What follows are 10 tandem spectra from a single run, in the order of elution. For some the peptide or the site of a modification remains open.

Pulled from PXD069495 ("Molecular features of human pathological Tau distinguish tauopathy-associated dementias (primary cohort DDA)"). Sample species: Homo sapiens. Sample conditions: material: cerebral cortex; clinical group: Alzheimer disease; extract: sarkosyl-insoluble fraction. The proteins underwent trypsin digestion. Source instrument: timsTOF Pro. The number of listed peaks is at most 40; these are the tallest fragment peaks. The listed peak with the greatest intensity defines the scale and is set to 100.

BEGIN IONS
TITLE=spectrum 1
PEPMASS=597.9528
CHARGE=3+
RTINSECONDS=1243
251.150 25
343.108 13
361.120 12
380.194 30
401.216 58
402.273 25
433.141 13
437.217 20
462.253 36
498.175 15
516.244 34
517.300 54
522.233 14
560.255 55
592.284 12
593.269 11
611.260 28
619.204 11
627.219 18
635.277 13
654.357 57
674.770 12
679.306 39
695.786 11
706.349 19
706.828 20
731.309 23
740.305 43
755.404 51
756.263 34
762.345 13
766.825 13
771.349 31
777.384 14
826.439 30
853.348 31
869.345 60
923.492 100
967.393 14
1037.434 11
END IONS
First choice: IHEGC(+71.04)EEPATHN(+0.98)ALAK, almost certain
Fragment ions:
ion	m/z
y4+	402.273
y5+	517.300
y6+	654.357
y7+	755.404
y8+	826.439
y9+	923.492
y9++	462.253
y13++	706.828
y14++	771.349
y15+++	560.255
b2+	251.150
b3+	380.194
b4+	437.217
b5+	611.260
b6+	740.305
b7+	869.345
b9+	1037.434
b12++	695.786
b13++	731.309
y14-H2O++	762.345
p-NH3+++	592.284
internal-EGC(+71.04)-H2O	343.108
internal-EGC(+71.04)	361.120
internal-C(+71.04)EE	433.141
internal-HEGC(+71.04)	498.175
internal-PATHN(+0.98)	522.233
internal-PATHN(+0.98)A	593.269

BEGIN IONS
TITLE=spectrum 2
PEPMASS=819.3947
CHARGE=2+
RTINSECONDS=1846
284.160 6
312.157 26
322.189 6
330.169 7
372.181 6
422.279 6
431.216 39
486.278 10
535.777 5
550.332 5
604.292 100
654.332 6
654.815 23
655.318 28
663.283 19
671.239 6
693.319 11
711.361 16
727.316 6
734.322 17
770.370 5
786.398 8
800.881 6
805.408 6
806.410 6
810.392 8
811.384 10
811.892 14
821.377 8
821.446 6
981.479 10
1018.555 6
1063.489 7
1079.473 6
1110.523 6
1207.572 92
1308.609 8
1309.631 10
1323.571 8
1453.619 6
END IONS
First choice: DTLTPEEC(+71.04)QQFKK, almost certain
Fragment ions:
ion	m/z
y3+	422.279
y4+	550.332
y7+	981.479
y8+	1110.523
y9+	1207.572
y9++	604.292
y10+	1308.609
y10++	654.815
y11++	711.361
b3+	330.169
b4+	431.216
b3-H2O+	312.157
p-H2O++	810.392
y10++ isotope	655.318

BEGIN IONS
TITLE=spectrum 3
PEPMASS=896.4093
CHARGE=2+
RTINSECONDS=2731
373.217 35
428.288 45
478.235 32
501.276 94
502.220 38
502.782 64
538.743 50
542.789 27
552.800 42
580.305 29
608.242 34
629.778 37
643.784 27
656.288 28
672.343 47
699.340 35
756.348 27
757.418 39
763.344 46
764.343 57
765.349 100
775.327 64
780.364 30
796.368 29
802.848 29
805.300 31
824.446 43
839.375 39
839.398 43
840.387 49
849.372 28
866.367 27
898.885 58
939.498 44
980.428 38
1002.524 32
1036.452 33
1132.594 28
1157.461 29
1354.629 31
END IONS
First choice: YVAEYHSEPVEDEKP, about even
Fragment ions:
ion	m/z
y13++	765.349
b6+	763.344
b9++	538.743
y7-NH3+	796.368
y11-H2O++	656.288
y13-H2O++	756.348
b11-H2O++	643.784

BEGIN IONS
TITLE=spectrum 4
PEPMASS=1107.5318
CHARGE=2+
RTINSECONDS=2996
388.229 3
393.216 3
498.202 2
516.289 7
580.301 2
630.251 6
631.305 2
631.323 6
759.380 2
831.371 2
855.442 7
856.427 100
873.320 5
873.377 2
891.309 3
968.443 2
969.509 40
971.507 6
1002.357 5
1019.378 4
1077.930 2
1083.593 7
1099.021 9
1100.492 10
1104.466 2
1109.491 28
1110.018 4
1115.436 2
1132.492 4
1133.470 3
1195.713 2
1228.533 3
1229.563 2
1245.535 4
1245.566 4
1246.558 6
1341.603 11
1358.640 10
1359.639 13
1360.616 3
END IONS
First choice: NTNDANSC(+71.04)QIIIPQN(+0.98)QVNR, highly likely
Fragment ions:
ion	m/z
y3+	388.229
y4+	516.289
y5+	631.323
y6+	759.380
y7+	856.427
y8+	969.509
b6+	630.251
b8+	891.309
b9+	1019.378
b11+	1245.566
b12+	1358.640
b5-H2O+	498.202
b8-H2O+	873.320
b9-NH3+	1002.357
b10-NH3+	1115.436
b11-NH3+	1228.533
b12-NH3+	1341.603
p-NH3++	1099.021
b12+ isotope	1359.639

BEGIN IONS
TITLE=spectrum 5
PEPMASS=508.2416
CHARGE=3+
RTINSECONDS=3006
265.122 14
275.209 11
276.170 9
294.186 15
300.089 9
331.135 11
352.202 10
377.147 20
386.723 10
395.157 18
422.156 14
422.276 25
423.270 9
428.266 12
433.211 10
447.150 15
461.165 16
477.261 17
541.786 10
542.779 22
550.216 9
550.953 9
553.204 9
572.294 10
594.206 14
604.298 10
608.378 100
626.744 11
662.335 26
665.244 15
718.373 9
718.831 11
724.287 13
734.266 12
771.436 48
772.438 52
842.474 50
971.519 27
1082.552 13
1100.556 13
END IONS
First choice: SN(+0.98)GYEEAYSVFKK, highly likely
Fragment ions:
ion	m/z
y2+	275.209
y3+	422.276
y5+	608.378
y6+	771.436
y7+	842.474
y8+	971.519
y9+	1100.556
y8-H2O++	477.261
y9-H2O+	1082.552
y9-H2O++	541.786
b7-H2O+	734.266
internal-FK	276.170
internal-YEE	422.156

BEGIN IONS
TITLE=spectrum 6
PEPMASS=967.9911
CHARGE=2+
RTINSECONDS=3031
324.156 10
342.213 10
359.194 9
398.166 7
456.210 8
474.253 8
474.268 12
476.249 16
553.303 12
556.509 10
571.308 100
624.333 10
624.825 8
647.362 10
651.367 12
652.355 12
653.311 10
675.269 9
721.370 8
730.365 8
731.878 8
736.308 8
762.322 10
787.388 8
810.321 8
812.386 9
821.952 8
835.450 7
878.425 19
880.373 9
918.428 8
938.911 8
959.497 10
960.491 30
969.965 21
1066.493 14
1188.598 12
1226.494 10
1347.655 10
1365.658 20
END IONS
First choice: FTLNPNPTGVQN(+0.98)PHIER, about even / FTLNPNPTGVQ(+0.98)NPHIER, less likely / FTLNPN(+0.98)PTGVQNPHIER, less likely
Fragment ions, taking the likeliest candidate:
ion	m/z
y5+	651.367
y11++	624.825
y13++	730.365
y14++	787.388
b4+	476.249
y13-H2O++	721.370

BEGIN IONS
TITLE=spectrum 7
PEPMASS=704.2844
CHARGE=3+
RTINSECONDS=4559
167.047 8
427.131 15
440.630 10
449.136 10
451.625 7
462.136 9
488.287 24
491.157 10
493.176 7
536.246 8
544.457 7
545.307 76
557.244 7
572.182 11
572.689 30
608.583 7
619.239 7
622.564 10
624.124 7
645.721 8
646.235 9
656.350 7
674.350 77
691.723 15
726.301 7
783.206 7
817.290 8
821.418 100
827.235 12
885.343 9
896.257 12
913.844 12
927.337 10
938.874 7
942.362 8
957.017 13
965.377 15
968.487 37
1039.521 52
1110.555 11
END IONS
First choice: LATGSDDNC(+71.04)AAFFEGPPFK and an iron(III) ion in place of three protons (+52.911 Da), position not fixed by the fragments, about even
Fragment ions:
ion	m/z
y4+	488.287
y5+	545.307
y6+	674.350
y7+	821.418
y8+	968.487
y9+	1039.521
y10+	1110.555
b8+	827.235

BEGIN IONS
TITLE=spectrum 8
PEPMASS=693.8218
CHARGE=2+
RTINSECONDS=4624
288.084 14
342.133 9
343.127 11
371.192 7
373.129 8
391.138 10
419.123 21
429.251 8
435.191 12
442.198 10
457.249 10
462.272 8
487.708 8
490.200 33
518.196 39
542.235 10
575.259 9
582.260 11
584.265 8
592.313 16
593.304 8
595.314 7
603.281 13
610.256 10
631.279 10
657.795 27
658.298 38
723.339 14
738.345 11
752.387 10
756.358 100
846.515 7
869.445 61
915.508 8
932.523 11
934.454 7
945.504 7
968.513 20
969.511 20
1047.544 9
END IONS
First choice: N(+0.98)GDMVIPSDYFK, highly likely
Fragment ions:
ion	m/z
y3+	457.249
y6+	756.358
y7+	869.445
y8+	968.513
b3+	288.084
b4+	419.123
b5+	518.196
b6+	631.279
y6-H2O+	738.345
a5+	490.200
a6+	603.281
internal-PSDYF	610.256
y8+ isotope	969.511

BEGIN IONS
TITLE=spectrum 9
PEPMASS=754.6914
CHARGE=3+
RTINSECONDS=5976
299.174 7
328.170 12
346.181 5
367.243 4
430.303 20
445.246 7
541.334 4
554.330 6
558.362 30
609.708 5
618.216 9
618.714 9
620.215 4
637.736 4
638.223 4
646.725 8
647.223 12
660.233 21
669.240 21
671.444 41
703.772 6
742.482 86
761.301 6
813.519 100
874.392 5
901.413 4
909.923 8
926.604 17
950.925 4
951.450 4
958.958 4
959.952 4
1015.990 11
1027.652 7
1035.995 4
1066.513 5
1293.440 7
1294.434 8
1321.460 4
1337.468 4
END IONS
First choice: MTLVASEDYGDTLAAIQGLLK + an iron(III) ion in place of three protons (+52.911 Da) (site open), about even
Fragment ions:
ion	m/z
y4+	430.303
y5+	558.362
y6+	671.444
y7+	742.482
y8+	813.519
y9+	926.604
y10+	1027.652
b3+	346.181
b4+	445.246
y5-NH3+	541.334
b3-H2O+	328.170
internal-IQG	299.174

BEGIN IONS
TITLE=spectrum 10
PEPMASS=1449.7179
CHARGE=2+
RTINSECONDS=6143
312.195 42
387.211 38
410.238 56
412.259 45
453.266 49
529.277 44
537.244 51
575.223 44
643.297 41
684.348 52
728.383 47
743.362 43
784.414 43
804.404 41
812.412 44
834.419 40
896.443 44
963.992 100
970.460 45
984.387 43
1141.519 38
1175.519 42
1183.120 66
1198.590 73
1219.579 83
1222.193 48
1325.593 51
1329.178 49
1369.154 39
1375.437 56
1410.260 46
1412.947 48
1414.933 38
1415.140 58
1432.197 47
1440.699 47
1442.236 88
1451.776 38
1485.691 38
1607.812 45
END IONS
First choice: M(+15.99)GEIEQRPTPGSRLGAPENSGISTLER, less likely
Fragment ions:
ion	m/z
b15-H2O+	1607.812
b15-H2O++	804.404
p-H2O++	1440.699